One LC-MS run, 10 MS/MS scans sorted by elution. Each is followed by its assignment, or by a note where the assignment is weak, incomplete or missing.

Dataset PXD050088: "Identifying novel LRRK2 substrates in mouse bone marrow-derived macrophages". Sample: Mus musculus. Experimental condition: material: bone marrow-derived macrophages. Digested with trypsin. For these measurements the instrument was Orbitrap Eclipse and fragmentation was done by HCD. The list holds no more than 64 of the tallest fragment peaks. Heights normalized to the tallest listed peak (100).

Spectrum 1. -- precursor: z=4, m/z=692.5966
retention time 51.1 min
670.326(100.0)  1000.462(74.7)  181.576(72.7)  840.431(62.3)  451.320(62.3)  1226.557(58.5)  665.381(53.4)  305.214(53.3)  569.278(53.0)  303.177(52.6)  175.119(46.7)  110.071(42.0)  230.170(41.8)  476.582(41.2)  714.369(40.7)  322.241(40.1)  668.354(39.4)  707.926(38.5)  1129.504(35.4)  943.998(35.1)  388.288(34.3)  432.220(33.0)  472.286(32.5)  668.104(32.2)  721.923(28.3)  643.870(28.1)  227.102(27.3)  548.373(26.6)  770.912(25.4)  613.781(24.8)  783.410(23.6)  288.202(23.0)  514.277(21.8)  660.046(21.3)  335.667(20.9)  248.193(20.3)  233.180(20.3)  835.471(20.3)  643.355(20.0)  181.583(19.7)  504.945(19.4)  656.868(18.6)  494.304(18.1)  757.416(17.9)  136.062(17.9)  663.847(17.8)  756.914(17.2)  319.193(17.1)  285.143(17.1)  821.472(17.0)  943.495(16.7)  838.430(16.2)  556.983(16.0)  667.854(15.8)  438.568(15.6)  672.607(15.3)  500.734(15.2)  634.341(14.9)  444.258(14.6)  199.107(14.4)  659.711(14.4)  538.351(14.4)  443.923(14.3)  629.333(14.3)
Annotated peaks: 175.12 -> y1 +R, 303.18 -> y2 +Q, 432.22 -> y3 +E, 569.28 -> y4 +H, 285.14 -> y4++, 670.33 -> y5 +T, 335.67 -> y5++, 783.41 -> y6 +I, 840.43 -> y7 +G, 1000.46 -> y8 +C[Carbamidomethyl], 500.73 -> y8++, 1129.50 -> y9 +E, 1226.56 -> y10 +P, 613.78 -> y10++, 438.57 -> b8+++, 714.37 -> b9++ +N, 476.58 -> b9+++, 770.91 -> b10++ +L, 514.28 -> b10+++, 494.30 -> b6-H3PO4++, 665.38 -> b9-H3PO4++, 721.92 -> b10-H3PO4++, 943.50 -> b14-H3PO4++, 667.85 -> precursor-H3PO4++++, 199.11 -> int. PE-CO, 227.10 -> int. PE, 110.07 -> imm H, 305.21 -> cleaved tag, 668.10 -> precursor-H3PO4++++ isotope, 668.35 -> precursor-H3PO4++++ 2nd isotope, 944.00 -> b14-H3PO4++ isotope
Top hit: [TMTpro]-IRSTRS[Phospho]VENLPEC[Carbamidomethyl]GITHEQR at M+1 (confidence 0.50); else [TMTpro]-IRS[Phospho]TRSVENLPEC[Carbamidomethyl]GITHEQR at M+1 (confidence 0.25); else [TMTpro]-IRST[Phospho]RSVENLPEC[Carbamidomethyl]GITHEQR at M+1 (confidence 0.20)
Protein match: Phosphatidylinositol 4-kinase beta (Pi4kb, Q8BKC8)
Protein's organism: Mus musculus
Neutral mass: 2766.357 Da (M+1 peak)

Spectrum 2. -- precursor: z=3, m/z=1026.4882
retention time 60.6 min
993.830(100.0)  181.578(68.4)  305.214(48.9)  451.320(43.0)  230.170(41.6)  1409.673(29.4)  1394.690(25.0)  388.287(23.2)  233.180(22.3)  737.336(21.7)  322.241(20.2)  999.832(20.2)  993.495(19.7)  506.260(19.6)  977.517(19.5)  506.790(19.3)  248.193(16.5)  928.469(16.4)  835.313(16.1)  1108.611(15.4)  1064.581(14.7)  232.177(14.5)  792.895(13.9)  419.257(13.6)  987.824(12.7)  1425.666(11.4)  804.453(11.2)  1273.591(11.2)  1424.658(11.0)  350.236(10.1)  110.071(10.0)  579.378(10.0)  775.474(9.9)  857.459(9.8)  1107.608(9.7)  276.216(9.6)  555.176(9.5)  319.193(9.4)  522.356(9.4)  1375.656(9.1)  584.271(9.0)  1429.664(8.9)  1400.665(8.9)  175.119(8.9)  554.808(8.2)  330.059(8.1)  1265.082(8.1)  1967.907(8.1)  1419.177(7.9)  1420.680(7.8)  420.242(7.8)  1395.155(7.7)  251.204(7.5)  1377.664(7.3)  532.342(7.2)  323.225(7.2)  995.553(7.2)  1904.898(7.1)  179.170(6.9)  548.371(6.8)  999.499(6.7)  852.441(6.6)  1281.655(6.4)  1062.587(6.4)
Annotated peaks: 451.32 -> y1 +K[TMTpro], 506.79 -> y5++, 792.90 -> y10++, 419.26 -> b1 +[TMTpro]-N, 532.34 -> b2 +L, 775.47 -> b4 +SR, 995.55 -> b6 +GY, 1064.58 -> b7-H3PO4, 1394.69 -> b10-H3PO4, 993.50 -> precursor-H3PO4+++, 305.21 -> cleaved tag, 993.83 -> precursor-H3PO4+++ isotope
Top hit: [TMTpro]-NLSRGYS[Phospho]SQDAEEQDREFEK[TMTpro] at M+1 (confidence 0.65); else [TMTpro]-NLSRGYSS[Phospho]QDAEEQDREFEK[TMTpro] at M+1 (confidence 0.15)
Protein match: 182 kDa tankyrase-1-binding protein (Tnks1bp1, P58871)
Protein's organism: Mus musculus
Neutral mass: 3076.443 Da (M+1 peak)

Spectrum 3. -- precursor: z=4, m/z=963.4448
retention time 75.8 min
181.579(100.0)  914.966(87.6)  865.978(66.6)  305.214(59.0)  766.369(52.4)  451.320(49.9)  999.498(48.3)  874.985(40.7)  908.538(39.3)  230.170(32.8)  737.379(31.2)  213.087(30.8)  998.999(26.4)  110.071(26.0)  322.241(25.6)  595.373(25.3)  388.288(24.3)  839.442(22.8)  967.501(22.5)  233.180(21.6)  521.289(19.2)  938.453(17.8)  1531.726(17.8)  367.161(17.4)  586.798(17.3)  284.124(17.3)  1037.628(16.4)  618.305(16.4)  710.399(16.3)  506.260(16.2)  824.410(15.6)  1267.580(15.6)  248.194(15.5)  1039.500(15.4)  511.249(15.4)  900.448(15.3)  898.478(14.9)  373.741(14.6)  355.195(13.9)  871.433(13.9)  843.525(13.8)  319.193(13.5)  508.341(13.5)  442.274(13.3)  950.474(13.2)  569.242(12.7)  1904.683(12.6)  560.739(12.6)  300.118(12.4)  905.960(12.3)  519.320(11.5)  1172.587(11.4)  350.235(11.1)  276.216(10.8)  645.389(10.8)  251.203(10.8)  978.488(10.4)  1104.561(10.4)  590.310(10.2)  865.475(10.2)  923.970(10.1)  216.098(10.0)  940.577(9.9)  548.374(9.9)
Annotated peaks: 451.32 -> y1 +K[TMTpro], 508.34 -> y2 +G, 595.37 -> y3 +S, 710.40 -> y4 +D, 839.44 -> y5 +E, 967.50 -> y6 +Q, 1104.56 -> y7 +H, 1531.73 -> y11, 766.37 -> y11++, 511.25 -> y11+++, 871.43 -> y13++ +PL, 950.47 -> y15++ +TG, 999.00 -> y16++ +P, 521.29 -> b2 +[TMTpro]-TD, 590.31 -> b3-H3PO4, 737.38 -> b4-H3PO4, 824.41 -> b5-H3PO4, 938.45 -> b6-H3PO4, 1039.50 -> b7-H3PO4, 284.12 -> int. PDA, 300.12 -> int. SPD, 110.07 -> imm H, 305.21 -> cleaved tag, 999.50 -> y16++ isotope
Top hit: [TMTpro]-TDS[Phospho]FSNTASSPDATSPTGPLPSDQHQEDSGK[TMTpro] at M+1 (confidence 0.70); else [TMTpro]-TDSFS[Phospho]NTASSPDATSPTGPLPSDQHQEDSGK[TMTpro] at M+1 (confidence 0.25)
Protein match: Rho GTPase-activating protein 25 (Arhgap25, Q8BYW1)
Protein's organism: Mus musculus
Neutral mass: 3849.750 Da (M+1 peak)

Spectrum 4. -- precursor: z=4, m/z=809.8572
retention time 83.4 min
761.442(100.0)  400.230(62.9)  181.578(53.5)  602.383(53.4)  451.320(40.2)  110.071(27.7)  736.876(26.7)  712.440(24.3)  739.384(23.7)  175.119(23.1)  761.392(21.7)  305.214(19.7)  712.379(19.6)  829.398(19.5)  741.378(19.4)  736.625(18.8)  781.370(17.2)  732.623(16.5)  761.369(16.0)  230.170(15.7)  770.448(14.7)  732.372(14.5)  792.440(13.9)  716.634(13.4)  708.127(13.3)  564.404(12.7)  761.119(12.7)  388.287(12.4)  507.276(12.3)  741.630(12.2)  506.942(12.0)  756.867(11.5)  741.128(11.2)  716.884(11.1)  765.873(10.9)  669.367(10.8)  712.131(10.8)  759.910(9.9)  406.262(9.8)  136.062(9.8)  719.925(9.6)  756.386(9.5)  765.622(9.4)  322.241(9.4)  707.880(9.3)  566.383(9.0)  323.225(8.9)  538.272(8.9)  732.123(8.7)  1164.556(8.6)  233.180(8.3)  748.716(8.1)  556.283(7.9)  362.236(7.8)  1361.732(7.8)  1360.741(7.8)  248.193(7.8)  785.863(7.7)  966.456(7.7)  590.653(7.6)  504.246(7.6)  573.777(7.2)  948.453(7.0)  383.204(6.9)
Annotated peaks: 175.12 -> y1 +R, 400.23 -> y3 +PQ, 406.26 -> b1 +[TMTpro]-T, 383.20 -> y3-NH3, 556.28 -> y5-H3PO4, 669.37 -> y6-H3PO4, 829.40 -> y7-H3PO4, 966.46 -> y8-H3PO4, 1164.56 -> y10-H3PO4, 602.38 -> b3-H3PO4, 110.07 -> imm H, 305.21 -> cleaved tag
Top hit: [TMTpro]-TLT[Phospho]PSLRRSAS[Phospho]PY[Phospho]PTHC[Carbamidomethyl]LSS[Phospho]PQR (confidence 0.20); else [TMTpro]-TLT[Phospho]PSLRRS[Phospho]AS[Phospho]PYPTHC[Carbamidomethyl]LSS[Phospho]PQR (confidence 0.20); else [TMTpro]-TLT[Phospho]PS[Phospho]LRRSAS[Phospho]PYPTHC[Carbamidomethyl]LSS[Phospho]PQR (confidence 0.15); else [TMTpro]-TLT[Phospho]PS[Phospho]LRRS[Phospho]ASPYPTHC[Carbamidomethyl]LSS[Phospho]PQR (confidence 0.05)
Neutral mass: 3235.400 Da

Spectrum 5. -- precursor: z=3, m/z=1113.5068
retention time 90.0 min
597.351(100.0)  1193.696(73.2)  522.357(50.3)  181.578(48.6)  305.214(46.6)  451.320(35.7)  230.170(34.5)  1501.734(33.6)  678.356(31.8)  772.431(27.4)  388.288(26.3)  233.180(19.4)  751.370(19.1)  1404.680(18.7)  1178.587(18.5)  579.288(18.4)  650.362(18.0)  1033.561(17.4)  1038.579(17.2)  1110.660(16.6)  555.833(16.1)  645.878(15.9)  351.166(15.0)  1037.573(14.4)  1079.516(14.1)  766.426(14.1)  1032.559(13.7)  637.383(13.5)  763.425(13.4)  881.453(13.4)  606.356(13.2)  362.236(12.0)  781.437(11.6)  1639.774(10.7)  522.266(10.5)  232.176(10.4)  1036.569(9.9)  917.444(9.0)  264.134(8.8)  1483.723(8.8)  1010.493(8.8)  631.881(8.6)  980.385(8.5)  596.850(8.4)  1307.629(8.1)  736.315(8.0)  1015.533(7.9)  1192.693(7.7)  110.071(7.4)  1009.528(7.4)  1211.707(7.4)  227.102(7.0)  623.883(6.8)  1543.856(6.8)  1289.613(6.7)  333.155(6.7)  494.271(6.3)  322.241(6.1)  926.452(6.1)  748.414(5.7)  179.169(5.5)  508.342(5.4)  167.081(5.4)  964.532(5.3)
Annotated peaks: 451.32 -> y1 +K[TMTpro], 522.36 -> y2 +A, 637.38 -> y3 +D, 766.43 -> y4 +E, 881.45 -> y5 +D, 1010.49 -> y6 +E, 362.24 -> b1 +[TMTpro]-G, 522.27 -> b2 +C[Carbamidomethyl], 579.29 -> b3 +G, 678.36 -> b4 +V, 1110.66 -> b5 +K[TMTpro], 555.83 -> b5++, 748.41 -> y4-H2O, 1079.52 -> y7-H3PO4, 1178.59 -> y8-H3PO4, 1307.63 -> y9-H3PO4, 1404.68 -> y10-H3PO4, 1501.73 -> y11-H3PO4, 751.37 -> y11-H3PO4++, 1193.70 -> b6-H3PO4, 597.35 -> b6-H3PO4++, 645.88 -> b7-H3PO4++, 494.27 -> a2, 650.36 -> a4, 227.10 -> int. PE, 305.21 -> cleaved tag
Top hit: [TMTpro]-GC[Carbamidomethyl]GVK[TMTpro]T[Phospho]PPSS[Phospho]PPEVS[Phospho]EDEDAK[TMTpro] (confidence 0.70); else [TMTpro]-GC[Carbamidomethyl]GVK[TMTpro]TPPS[Phospho]S[Phospho]PPEVS[Phospho]EDEDAK[TMTpro] (confidence 0.15); else [TMTpro]-GC[Carbamidomethyl]GVK[TMTpro]T[Phospho]PPS[Phospho]SPPEVS[Phospho]EDEDAK[TMTpro] (confidence 0.10)
Neutral mass: 3337.499 Da

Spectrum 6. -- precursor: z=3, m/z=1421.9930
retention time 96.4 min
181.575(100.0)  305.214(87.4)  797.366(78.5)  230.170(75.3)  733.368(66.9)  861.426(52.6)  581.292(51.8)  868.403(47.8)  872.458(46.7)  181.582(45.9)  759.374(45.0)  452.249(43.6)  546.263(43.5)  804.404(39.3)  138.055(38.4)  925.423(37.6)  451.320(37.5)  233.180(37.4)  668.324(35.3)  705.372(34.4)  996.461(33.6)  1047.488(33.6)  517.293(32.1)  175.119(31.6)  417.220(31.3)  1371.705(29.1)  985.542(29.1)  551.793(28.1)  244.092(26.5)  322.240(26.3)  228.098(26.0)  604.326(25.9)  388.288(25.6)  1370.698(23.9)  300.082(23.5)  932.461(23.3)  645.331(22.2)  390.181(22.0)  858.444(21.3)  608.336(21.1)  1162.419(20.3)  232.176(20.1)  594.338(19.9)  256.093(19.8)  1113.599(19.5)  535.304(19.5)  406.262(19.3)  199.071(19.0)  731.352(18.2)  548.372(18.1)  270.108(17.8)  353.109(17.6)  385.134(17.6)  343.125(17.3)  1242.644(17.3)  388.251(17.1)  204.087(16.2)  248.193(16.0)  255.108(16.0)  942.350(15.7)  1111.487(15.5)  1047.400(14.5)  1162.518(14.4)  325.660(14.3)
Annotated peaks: 175.12 -> y1 +R, 417.22 -> y3 +NQ, 546.26 -> y4 +E, 645.33 -> y5 +V, 759.37 -> y6 +N, 872.46 -> y7 +L, 985.54 -> y8 +L, 1113.60 -> y9 +Q, 1242.64 -> y10 +E, 1370.70 -> y11 +Q, 406.26 -> b1 +[TMTpro]-T, 535.30 -> b2 +E, 517.29 -> b2-H2O, 604.33 -> b3-H3PO4, 551.79 -> b8-H3PO4++, 608.34 -> b9-H3PO4++, 733.37 -> b11-H2O++, 858.44 -> b14-H3PO4++, 305.21 -> cleaved tag, 1371.71 -> y11 isotope
Top hit: [TMTpro]-TES[Phospho]GPRTSLVASQDC[Carbamidomethyl]TPLGSNM[Oxidation]SDQEQLLNVENQR at M+2 (confidence 0.70); else [TMTpro]-TESGPRT[Phospho]SLVASQDC[Carbamidomethyl]TPLGSNM[Oxidation]SDQEQLLNVENQR at M+2 (confidence 0.10); else [TMTpro]-TESGPRTS[Phospho]LVASQDC[Carbamidomethyl]TPLGSNM[Oxidation]SDQEQLLNVENQR at M+2 (confidence 0.05)
Protein match: Supervillin (Svil, Q8K4L3)
Protein's organism: Mus musculus
Neutral mass: 4262.957 Da (M+2 peak)

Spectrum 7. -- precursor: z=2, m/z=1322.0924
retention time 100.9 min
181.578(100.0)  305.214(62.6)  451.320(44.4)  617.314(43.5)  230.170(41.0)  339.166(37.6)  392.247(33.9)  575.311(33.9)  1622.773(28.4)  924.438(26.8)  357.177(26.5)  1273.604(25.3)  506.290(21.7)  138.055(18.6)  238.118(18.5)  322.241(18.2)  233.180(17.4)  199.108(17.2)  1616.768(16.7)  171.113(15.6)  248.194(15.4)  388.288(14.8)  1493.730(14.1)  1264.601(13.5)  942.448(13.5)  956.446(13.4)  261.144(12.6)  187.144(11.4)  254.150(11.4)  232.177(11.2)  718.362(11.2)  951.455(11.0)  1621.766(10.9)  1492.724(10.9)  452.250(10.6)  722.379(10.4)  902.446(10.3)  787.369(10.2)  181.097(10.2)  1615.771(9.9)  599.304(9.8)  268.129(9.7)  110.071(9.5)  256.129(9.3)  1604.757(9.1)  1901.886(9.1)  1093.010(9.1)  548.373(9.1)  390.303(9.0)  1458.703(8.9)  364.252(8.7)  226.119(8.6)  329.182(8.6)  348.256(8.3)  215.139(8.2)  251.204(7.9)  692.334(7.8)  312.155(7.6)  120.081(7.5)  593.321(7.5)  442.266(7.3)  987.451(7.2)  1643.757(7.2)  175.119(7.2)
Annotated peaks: 261.14 -> y2 +LE, 617.31 -> y6, 718.36 -> y7 +T, 902.45 -> y9 +PS, 1492.72 -> y14, 1621.77 -> y15 +E, 392.25 -> b1 +[TMTpro]-S, 506.29 -> b2 +N, 593.32 -> b3 +S, 599.30 -> y6-H2O, 1604.76 -> y15-NH3, 575.31 -> b3-H2O, 722.38 -> b4-H2O, 924.44 -> b6-H3PO4, 1643.76 -> b12-H3PO4, 364.25 -> a1, 238.12 -> int. SAP-H2O, 256.13 -> int. SAP, 357.18 -> int. APST, 120.08 -> imm F, 305.21 -> cleaved tag, 1493.73 -> y14 isotope
Top hit: [TMTpro]-SNSFS[Phospho]DEREFSAPSTPTGTLE (confidence 0.55); else [TMTpro]-SNSFSDEREFS[Phospho]APSTPTGTLE (confidence 0.20); else [TMTpro]-SNS[Phospho]FSDEREFSAPSTPTGTLE (confidence 0.15)
Protein match: AHNAK nucleoprotein (Ahnak, E9Q616)
Protein's organism: Mus musculus
Neutral mass: 2642.170 Da

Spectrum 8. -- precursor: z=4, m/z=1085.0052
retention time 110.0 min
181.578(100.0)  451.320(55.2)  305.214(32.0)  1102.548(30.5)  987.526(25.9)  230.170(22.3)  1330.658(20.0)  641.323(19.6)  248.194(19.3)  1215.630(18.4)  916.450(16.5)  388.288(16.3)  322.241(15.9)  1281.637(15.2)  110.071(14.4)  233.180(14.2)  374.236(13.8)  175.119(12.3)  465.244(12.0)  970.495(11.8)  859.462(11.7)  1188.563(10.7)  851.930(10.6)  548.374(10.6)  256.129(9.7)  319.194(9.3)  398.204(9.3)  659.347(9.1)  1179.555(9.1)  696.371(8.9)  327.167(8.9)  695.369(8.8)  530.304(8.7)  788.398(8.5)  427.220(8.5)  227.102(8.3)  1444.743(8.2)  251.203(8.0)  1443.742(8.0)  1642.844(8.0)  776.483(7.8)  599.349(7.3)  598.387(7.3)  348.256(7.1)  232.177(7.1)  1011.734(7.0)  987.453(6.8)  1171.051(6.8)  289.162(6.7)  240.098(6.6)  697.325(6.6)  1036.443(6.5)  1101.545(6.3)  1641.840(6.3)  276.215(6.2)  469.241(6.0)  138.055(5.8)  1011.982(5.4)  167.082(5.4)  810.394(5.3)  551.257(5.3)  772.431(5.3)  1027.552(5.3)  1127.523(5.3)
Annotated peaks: 175.12 -> y1 +R, 289.16 -> y2 +N, 530.30 -> y4 +QL, 659.35 -> y5 +E, 772.43 -> y6 +I, 859.46 -> y7 +S, 987.53 -> y8 +Q, 1102.55 -> y9 +D, 1215.63 -> y10 +I, 1330.66 -> y11 +D, 1443.74 -> y12 +L, 1641.84 -> y14 +PT, 695.37 -> b3 +[TMTpro]-FQD, 810.39 -> b4 +D, 970.50 -> y8-NH3, 427.22 -> int. PTLD, 110.07 -> imm H, 305.21 -> cleaved tag, 1444.74 -> y12 isotope, 1642.84 -> y14 isotope
Top hit: [TMTpro]-FQDDRVT[Phospho]N[Deamidated]GVHQEPNTGSSPGSPTLDIDQSIEQLNR (confidence 0.25); else [TMTpro]-FQDDRVTNGVHQEPNTGSSPGS[Phospho]PTLDIDQSIEQLNR at M+1 (confidence 0.25); else [TMTpro]-FQDDRVTNGVHQEPNTGSS[Phospho]PGSPTLDIDQSIEQLNR at M+1 (confidence 0.20); else [TMTpro]-FQDDRVT[Phospho]NGVHQEPN[Deamidated]TGSSPGSPTLDIDQSIEQLNR (confidence 0.05)
Neutral mass: 4335.992 Da

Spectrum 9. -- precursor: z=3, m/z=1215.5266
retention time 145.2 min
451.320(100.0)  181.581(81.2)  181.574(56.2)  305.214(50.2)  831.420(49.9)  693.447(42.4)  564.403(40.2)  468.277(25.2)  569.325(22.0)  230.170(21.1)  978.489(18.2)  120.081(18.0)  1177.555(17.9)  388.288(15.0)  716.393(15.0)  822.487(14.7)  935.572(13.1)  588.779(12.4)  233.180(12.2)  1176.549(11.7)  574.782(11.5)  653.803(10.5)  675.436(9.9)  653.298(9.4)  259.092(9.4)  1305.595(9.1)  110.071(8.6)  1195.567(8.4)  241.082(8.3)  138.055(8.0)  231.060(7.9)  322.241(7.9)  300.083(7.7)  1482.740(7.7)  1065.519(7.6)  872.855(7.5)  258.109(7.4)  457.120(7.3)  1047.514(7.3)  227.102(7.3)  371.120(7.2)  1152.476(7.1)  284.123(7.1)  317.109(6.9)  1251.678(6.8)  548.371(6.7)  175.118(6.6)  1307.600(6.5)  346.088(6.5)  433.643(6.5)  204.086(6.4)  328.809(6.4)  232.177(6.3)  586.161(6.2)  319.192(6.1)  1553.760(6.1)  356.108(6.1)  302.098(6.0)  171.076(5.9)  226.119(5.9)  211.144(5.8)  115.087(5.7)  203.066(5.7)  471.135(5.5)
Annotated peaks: 451.32 -> y1 +K[TMTpro], 564.40 -> y2 +L, 693.45 -> y3 +E, 822.49 -> y4 +E, 935.57 -> y5 +L, 1251.68 -> y8 +SND, 468.28 -> b1 +[TMTpro]-Y, 569.33 -> b2 +T, 716.39 -> b3 +F, 831.42 -> b4 +D, 978.49 -> b5 +F, 675.44 -> y3-H2O, 1047.51 -> b6-H3PO4, 1176.55 -> b7-H3PO4, 1305.60 -> b8-H3PO4, 203.07 -> int. DS, 231.06 -> int. DD, 241.08 -> int. EE-H2O, 258.11 -> int. DAA, 259.09 -> int. EE, 302.10 -> int. DDA, 317.11 -> int. DSN, 346.09 -> int. DDD, 120.08 -> imm F, 305.21 -> cleaved tag, 1177.56 -> b7-H3PO4 isotope
Top hit: [TMTpro]-YTFDFS[Phospho]EEEDDDAAAADDSNDLEELK[TMTpro] at M+2 (confidence 0.99)
Chemical formula: C140[13C]14H227N30[15N]4O65P
Protein match: DNA topoisomerase 2-beta (Top2b, Q64511)
Protein's organism: Mus musculus
Neutral mass: 3643.558 Da (M+2 peak)

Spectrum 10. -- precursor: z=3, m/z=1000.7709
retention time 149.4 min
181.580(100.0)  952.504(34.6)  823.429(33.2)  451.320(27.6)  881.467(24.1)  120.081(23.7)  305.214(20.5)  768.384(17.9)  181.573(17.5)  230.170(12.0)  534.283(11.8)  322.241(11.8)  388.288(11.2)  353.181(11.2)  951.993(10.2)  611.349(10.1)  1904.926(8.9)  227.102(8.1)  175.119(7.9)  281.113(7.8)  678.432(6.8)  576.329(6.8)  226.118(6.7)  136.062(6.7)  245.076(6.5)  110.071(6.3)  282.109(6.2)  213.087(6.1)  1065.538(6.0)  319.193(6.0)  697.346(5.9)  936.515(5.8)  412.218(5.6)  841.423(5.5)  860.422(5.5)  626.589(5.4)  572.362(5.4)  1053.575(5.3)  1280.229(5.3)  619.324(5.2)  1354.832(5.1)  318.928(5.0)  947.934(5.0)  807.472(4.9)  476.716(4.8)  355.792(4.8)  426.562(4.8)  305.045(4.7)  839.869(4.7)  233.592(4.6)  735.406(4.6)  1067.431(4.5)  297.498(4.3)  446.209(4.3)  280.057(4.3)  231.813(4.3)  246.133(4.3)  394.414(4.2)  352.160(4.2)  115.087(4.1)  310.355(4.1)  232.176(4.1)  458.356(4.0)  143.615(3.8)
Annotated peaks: 451.32 -> y1 +K[TMTpro], 611.35 -> y2 +C[Carbamidomethyl], 823.43 -> y4 +PD, 412.22 -> y4++, 936.52 -> y5 +L, 534.28 -> b3 +[TMTpro]-GGD, 697.35 -> b4 +Y, 768.38 -> b5 +A, 881.47 -> b6 +L, 952.50 -> b7 +A, 226.12 -> int. APG, 305.21 -> cleaved tag
Top hit: [TMTpro]-GGDYALAPGS[Phospho]QTS[Phospho]DLS[Phospho]LPDC[Carbamidomethyl]K[TMTpro] (confidence 0.35); else [TMTpro]-GGDYALAPGS[Phospho]QT[Phospho]S[Phospho]DLSLPDC[Carbamidomethyl]K[TMTpro] (confidence 0.20); else [TMTpro]-GGDYALAPGS[Phospho]QT[Phospho]SDLS[Phospho]LPDC[Carbamidomethyl]K[TMTpro] (confidence 0.20); else [TMTpro]-GGDYALAPGSQT[Phospho]S[Phospho]DLS[Phospho]LPDC[Carbamidomethyl]K[TMTpro] (confidence 0.10)
Neutral mass: 2999.291 Da